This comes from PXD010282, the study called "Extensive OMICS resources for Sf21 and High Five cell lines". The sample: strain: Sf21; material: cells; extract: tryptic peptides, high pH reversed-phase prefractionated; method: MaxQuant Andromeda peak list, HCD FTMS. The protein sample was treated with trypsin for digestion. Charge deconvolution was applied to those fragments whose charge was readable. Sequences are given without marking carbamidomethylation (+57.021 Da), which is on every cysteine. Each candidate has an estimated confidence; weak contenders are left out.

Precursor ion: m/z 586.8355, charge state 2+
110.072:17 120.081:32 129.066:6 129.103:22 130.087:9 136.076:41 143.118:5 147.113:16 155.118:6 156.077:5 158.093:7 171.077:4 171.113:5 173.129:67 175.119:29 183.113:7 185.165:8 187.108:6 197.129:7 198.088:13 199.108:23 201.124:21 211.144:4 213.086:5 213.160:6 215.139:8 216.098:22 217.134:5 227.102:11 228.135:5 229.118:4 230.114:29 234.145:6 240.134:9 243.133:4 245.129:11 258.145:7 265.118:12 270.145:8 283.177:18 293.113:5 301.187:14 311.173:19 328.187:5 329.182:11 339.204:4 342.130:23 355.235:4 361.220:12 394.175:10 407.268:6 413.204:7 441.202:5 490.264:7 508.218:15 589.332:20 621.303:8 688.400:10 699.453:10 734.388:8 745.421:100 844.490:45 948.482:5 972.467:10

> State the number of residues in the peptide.
The peptide has 12 residues.

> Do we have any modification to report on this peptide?
None to report.

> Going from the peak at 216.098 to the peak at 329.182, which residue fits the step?
Gap: 113.084 | Match: leucine or isoleucine (L/I) | Residue mass: 113.084

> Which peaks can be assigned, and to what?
{"129.066": "b2", "158.093": "y1-NH3", "175.119": "y1", "198.088": "b3-H2O", "216.098": "b3", "240.134": "internal GSL-H2O", "258.145": "internal GSL", "301.187": "a4", "311.173": "b4-H2O", "328.187": "internal VVE", "329.182": "b4", "355.235": "internal VGVV", "361.220": "y3", "490.264": "y4", "589.332": "y5", "688.400": "y6", "745.421": "y7", "844.490": "y8"}

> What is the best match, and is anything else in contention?
AGSLVGVVESVR
Confidence: 99%

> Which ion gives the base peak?
The ion y7 gives the peak at m/z 745.421; it corresponds to the last 7 residues (GVVESVR), charge 1+.

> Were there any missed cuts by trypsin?
Missed sites: 0.

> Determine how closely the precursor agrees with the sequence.
Taking 586.8353 as the calculated m/z, the error equals +0.3 ppm.

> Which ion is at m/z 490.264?
The peak at m/z 490.264 is assigned to y4, which represents the last 4 residues (ESVR), charge 1+.